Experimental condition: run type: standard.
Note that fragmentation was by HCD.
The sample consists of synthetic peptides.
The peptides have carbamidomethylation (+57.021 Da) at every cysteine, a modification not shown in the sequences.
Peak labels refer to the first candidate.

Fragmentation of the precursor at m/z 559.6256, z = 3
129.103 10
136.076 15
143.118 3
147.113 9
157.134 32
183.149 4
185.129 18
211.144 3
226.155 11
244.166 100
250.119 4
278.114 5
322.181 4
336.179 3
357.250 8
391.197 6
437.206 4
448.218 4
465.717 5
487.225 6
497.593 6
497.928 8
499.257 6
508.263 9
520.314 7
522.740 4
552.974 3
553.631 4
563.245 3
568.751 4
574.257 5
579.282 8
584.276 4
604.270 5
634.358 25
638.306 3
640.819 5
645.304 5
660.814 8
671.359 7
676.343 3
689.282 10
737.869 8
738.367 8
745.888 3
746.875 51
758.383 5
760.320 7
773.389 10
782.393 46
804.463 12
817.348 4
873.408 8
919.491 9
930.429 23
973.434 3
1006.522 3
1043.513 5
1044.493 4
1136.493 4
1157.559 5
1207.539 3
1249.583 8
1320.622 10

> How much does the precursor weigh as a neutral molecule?
Take the m/z, subtract 1.00728, multiply what remains by 3, and you get 1675.855 Da.

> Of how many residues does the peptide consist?
Residue count: 15.

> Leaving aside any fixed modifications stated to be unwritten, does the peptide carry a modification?
No, none.

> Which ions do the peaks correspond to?
147.11 (y1) | 244.17 (y2) | 357.25 (y3) | 520.31 (y4) | 634.36 (y5) | 804.46 (y7) | 919.49 (y8) | 1006.52 (y9) | 746.88 (y13++) | 782.39 (y14++) | 185.13 (b2) | 336.18 (b6++) | 758.38 (b7) | 873.41 (b8) | 437.21 (b8++) | 930.43 (b9) | 465.72 (b9++) | 1043.51 (b10) | 1157.56 (b11) | 579.28 (b11++) | 1320.62 (b12) | 660.81 (b12++) | 129.10 (y1-H2O) | 226.16 (y2-H2O) | 737.87 (y13-H2O++) | 738.37 (y13-NH3++) | 773.39 (y14-H2O++) | 157.13 (a2) | 183.15 (int IP-CO) | 211.14 (int IP) | 250.12 (int NY-CO) | 278.11 (int NY) | 391.20 (int LNY) | 448.22 (int GLNY) | 487.23 (int SRNE) | 136.08 (immonium Y)

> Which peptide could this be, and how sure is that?
LASRNESDGLNYIPK - 99%

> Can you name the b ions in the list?
b2, b6, b7, b8, b9, b10, b11 and b12.

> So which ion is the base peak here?
The peak at m/z 244.166 is the ion y2, which here means the last 2 residues (PK), charge 1+.